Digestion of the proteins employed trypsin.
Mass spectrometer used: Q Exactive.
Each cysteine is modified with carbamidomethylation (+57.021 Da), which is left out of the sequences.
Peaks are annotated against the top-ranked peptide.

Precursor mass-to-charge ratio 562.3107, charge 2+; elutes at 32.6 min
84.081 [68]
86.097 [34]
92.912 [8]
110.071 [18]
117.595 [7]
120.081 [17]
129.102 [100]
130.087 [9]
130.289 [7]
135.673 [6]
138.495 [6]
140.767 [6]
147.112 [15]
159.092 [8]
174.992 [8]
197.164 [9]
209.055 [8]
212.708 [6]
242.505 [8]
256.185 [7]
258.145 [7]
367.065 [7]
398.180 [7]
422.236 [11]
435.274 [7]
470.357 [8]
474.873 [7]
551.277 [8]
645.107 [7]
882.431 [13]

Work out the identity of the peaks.
84.081 is immonium K-NH3; 86.097 is immonium L/I; 120.081 is immonium F; 129.102 is y1-H2O; 130.087 is y1-NH3; 147.112 is y1; 258.145 is y2-NH3; 422.236 is y3; 551.277 is y4; 882.431 is y7

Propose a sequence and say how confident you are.
1) KITMVEFQK [99%]

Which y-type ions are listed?
y1, y3, y4 and y7.